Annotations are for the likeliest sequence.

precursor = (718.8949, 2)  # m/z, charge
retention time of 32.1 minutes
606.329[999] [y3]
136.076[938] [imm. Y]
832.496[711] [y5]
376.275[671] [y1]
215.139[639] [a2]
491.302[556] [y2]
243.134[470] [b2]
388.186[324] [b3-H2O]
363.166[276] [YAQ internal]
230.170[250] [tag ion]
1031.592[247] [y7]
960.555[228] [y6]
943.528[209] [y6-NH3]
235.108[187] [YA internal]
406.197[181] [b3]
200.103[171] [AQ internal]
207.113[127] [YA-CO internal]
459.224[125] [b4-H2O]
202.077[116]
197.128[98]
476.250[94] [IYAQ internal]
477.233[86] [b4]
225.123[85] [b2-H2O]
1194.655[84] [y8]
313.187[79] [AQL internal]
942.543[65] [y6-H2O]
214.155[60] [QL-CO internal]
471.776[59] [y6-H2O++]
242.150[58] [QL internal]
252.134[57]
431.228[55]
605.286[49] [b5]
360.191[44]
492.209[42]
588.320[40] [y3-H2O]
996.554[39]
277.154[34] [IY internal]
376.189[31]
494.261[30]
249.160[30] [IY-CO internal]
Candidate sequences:
1) EIYAQLIDDK[+229.1629], confident, 99%
Mods: a TMT 6/10/11-plex tag on K10; Elemental formula: C62[13C]4H106N13[15N]O21; Monoisotopic mass: 1435.7762 Da; Matched intensity: 94%; Bonds covered: 7 of 9; Protein match: Large ribosomal subunit protein uL18 (rplR, A0AAD1DW15); Neutral mass: 1435.775 Da

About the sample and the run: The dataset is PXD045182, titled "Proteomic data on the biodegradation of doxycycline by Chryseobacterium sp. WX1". Biological source: Chryseobacterium sp. P567. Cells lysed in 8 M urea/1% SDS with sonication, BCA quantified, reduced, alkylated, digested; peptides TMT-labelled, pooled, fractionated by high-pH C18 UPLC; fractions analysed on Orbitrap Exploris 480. Cleavage enzyme: trypsin. Spectra from Orbitrap Exploris 480, fragmentation method HCD.